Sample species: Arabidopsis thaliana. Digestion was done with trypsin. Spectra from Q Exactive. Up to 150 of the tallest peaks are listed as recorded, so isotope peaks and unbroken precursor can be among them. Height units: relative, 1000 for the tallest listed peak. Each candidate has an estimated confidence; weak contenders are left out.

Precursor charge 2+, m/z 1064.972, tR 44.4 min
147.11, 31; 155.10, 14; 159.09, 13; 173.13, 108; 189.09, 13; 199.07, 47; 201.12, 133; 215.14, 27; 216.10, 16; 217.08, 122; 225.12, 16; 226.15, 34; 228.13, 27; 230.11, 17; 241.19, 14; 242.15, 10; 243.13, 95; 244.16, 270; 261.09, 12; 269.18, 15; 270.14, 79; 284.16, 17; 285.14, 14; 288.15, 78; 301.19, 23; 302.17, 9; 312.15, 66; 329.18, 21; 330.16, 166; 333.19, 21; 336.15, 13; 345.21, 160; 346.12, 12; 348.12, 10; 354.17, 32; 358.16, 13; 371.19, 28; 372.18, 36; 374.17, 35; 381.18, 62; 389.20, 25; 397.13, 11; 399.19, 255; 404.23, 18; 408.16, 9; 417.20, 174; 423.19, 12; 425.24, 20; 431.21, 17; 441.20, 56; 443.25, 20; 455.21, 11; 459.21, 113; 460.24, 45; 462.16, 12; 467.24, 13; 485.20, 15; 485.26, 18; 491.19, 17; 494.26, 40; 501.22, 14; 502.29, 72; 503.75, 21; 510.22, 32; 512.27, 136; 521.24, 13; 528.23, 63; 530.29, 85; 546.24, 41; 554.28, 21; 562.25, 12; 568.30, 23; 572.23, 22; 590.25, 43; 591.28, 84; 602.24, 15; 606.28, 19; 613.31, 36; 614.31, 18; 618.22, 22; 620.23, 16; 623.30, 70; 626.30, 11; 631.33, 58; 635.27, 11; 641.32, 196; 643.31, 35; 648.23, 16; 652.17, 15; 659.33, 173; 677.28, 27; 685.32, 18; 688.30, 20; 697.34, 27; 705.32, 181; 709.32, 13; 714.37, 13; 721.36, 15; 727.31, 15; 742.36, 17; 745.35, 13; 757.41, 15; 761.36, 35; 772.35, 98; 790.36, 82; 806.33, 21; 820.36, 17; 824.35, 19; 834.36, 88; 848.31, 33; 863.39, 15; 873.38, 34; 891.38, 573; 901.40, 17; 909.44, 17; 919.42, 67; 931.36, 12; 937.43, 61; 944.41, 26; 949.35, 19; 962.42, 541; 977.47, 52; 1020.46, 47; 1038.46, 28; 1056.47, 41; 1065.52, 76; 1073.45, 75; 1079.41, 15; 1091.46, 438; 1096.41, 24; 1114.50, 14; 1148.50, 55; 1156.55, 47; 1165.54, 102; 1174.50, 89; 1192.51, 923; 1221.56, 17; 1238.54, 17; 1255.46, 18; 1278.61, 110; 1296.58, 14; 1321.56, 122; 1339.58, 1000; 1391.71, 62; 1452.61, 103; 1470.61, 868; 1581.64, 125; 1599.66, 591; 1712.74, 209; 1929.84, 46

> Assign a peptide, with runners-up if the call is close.
SLSELEMFTEAGENMDTPK (prob. 99%)

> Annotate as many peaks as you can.
m/z 1339.58: y12
m/z 1192.51: y11
m/z 1470.61: y13
m/z 1599.66: y14
m/z 891.38: y8
m/z 962.42: y9
m/z 1091.46: y10
m/z 244.16: y2
m/z 399.19: b4-18
m/z 1712.74: y15
m/z 641.32: b6-18
m/z 705.32: y6
m/z 417.20: b4
m/z 659.33: b6
m/z 330.16: int. LSE
m/z 345.21: y3
m/z 512.27: b5-18
m/z 201.12: b2
m/z 1581.64: y14-18
m/z 1321.56: y12-18
m/z 217.08: int. SE
m/z 173.13: a2
m/z 1452.61: y13-18
m/z 772.35: b7-18
m/z 243.13: int. EL
m/z 1174.50: y11-18
m/z 834.36: y7
m/z 591.28: y5
m/z 790.36: b7
m/z 270.14: b3-18
m/z 288.15: b3
m/z 1073.45: y10-18
m/z 919.42: b8-18
m/z 312.15: int. LSE-18
m/z 937.43: b8
m/z 631.33: a6
m/z 199.07: int. SE-18
m/z 546.24: y10^2
m/z 372.18: int. ELE
m/z 374.17: int. LEM
m/z 873.38: y8-18
m/z 226.15: y2-18
m/z 354.17: int. ELE-18
m/z 147.11: y1
m/z 215.14: int. EL-28
m/z 944.41: y9-18
m/z 389.20: a4
m/z 443.25: int. LSEL
m/z 688.30: y6-17
m/z 909.44: a8
m/z 225.12: int. EL-18
m/z 521.24: int. LEMF
m/z 189.09: int. SE-28
m/z 462.16: int. NMDT
m/z 261.09: int. EM
m/z 348.12: int. MDT

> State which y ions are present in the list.
y1, y2, y3, y5, y6, y7, y8, y9, y10, y11, y12, y13, y14 and y15.

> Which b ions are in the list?
b2, b3, b4, b6, b7 and b8.